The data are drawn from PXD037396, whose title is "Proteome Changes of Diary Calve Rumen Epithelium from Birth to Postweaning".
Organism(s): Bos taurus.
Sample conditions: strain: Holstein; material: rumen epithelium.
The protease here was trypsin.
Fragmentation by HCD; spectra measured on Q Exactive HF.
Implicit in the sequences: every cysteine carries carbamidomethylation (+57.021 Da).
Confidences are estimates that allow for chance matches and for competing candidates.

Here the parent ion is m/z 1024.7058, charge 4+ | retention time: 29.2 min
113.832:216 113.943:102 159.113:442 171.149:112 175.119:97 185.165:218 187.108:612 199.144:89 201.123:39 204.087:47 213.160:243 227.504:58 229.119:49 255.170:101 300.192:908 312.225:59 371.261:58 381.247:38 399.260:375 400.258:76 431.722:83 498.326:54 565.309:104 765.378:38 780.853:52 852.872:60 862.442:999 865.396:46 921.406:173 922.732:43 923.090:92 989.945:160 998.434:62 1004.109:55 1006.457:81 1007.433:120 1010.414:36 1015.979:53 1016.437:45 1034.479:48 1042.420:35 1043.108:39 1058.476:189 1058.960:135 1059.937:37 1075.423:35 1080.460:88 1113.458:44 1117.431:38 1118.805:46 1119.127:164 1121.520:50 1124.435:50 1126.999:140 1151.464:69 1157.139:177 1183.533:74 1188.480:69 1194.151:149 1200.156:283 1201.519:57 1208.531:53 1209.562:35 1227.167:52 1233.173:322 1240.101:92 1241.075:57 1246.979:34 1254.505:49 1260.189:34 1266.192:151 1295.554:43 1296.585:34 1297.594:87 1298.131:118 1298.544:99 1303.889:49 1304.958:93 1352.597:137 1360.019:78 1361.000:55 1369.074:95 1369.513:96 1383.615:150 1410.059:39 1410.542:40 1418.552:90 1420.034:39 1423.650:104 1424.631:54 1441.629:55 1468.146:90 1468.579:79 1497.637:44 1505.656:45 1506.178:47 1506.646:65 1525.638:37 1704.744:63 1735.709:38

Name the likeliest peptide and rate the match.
{"SVIVVEDDNDEDGDDLLHHHHGSHAGSSSGDPAEYNLR": "confident"}

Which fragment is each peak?
159.113	a2+
171.149	int VV-CO
175.119	y1+
185.165	int VI-CO
187.108	b2+
199.144	int VV
201.123	int VE-CO
213.160	int VI
229.119	int VE
300.192	b3+
312.225	int VIV
371.261	a4+
381.247	b4-H2O+
399.260	b4+
431.722	y7++
498.326	b5+
565.309	y4+
765.378	y6+
780.853	y15++
852.872	y17++
862.442	y7+
865.396	y24+++
921.406	y18++
922.732	y26+++
989.945	y19++
1004.109	y28+++
1034.479	y9+
1058.476	y20++
1080.460	y30+++
1118.805	y31+++
1121.520	y10+
1126.999	y21++
1157.139	y32+++
1183.533	y22++
1200.156	y33+++
1208.531	y11+
1233.173	y34+++
1240.101	y23++
1266.192	y35+++
1297.594	y24++
1303.889	y36+++
1352.597	y13+
1383.615	y26++
1423.650	y14+
1505.656	y28++
1704.744	y17+